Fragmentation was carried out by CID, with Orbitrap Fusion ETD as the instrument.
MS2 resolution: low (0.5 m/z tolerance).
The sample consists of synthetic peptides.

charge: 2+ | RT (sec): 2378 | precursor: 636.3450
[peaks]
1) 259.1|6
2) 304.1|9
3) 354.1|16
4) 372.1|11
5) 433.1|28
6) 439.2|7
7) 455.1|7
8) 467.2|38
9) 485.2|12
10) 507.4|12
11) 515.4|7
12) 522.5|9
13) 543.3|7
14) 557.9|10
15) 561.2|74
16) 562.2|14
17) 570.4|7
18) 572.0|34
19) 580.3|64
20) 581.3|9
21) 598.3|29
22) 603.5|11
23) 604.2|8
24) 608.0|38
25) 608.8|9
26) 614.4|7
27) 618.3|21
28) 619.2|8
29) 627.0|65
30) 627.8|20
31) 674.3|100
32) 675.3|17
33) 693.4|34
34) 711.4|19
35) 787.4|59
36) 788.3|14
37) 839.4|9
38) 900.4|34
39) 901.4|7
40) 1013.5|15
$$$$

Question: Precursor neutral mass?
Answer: (m/z − 1.00728) × 2 = 1270.675 Da.

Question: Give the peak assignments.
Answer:
304.1 y2 +ER
433.1 y3 +E
561.2 y4 +Q
674.3 y5 +L
787.4 y6 +L
900.4 y7 +L
1013.5 y8 +I
507.4 y8²⁺
572.0 y9²⁺ +E
259.1 b2 +EE
372.1 b3 +I
485.2 b4 +L
598.3 b5 +L
711.4 b6 +L
839.4 b7 +Q
543.3 y4-H2O
354.1 b3-H2O
467.2 b4-H2O
580.3 b5-H2O
693.4 b6-H2O
570.4 a5
627.0 p-H2O²⁺
562.2 y4 M+1
581.3 b5-H2O M+1
675.3 y5 M+1
788.3 y6 M+1
901.4 y7 M+1

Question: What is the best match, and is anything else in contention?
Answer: EEILLLQEER (confidence 99%)

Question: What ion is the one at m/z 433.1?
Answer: m/z: 433.1 | Ion: y3 | Description: the last 3 residues (EER), charge 1+

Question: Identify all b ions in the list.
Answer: b2, b3, b4, b5, b6 and b7.

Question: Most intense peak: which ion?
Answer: The peak at m/z 674.3 is the ion y5, which here means the last 5 residues (LQEER), charge 1+.